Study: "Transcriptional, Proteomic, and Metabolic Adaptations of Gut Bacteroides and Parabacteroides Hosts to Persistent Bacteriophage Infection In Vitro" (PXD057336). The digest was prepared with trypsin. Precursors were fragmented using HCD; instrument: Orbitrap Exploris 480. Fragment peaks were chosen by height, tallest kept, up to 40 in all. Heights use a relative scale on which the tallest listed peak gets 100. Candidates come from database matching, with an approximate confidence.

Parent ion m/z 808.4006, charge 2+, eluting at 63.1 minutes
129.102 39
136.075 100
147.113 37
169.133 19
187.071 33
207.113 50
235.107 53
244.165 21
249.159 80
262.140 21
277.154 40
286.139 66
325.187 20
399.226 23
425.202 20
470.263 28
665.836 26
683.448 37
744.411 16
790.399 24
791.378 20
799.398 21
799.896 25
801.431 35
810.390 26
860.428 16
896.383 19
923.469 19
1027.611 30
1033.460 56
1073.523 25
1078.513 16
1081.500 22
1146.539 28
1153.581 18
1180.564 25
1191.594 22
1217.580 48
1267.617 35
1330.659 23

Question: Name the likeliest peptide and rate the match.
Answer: DAVIALHEDNIYDK
Est. probability: 0.99
Also possible: -

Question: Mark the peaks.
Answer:
imm. Y	136.075
internal-IY-28	249.159
b3	286.139
y8	1033.460
y10	1217.580
internal-IY	277.154
y1-18	129.102
y1	147.113
b2	187.071
y9	1146.539
b5	470.263
y11^2	665.836
p-17^2	799.896
b4	399.226
y11	1330.659
b11	1191.594
y2	262.140
p-18^2	799.398
y3	425.202
b10	1078.513

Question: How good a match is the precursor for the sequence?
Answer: Computed m/z 808.4018, giving -1.4 ppm error.